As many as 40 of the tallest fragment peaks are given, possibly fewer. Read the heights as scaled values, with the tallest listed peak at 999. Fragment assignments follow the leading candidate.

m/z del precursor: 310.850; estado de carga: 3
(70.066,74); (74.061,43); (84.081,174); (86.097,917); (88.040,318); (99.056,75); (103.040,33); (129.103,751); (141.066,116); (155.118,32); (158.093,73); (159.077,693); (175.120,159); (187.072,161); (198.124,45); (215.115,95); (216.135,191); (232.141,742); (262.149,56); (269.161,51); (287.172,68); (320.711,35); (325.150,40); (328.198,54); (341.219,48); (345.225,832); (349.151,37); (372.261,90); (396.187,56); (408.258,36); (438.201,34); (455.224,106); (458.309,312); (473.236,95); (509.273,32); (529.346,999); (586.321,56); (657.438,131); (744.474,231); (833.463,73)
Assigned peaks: 175.120 y1, 232.141 y2, 345.225 y3, 458.309 y4, 529.346 y5, 657.438 y6, 744.474 y7, 408.258 y8^2, 187.072 b2, 473.236 b5, 586.321 b6, 158.093 y1-17, 215.115 y2-17, 328.198 y3-17, 320.711 y6-17^2, 455.224 b5-18, 88.040 a1, 159.077 a2, 198.124 SK-18 internal, 216.135 SK internal, 269.161 ASK-18 internal, 287.172 ASK internal, 84.081 Imm-K-17, 86.097 Imm-L/I
Leading candidate: DASKALLGR
Est. probability: 99%
Chemical formula: C39H71N13O13
Monoisotopic mass: 929.5294 Da
Taxon: Homo sapiens
Order not fixed by the main ion series: none

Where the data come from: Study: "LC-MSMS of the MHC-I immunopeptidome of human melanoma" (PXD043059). Sampled organism(s): Homo sapiens. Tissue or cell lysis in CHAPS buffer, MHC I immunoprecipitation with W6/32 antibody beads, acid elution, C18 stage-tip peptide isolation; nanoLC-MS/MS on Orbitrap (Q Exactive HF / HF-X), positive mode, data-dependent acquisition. Conditions of this sample: extract: MHC class I immunoprecipitated peptides. Enzyme field: none; sample not digested.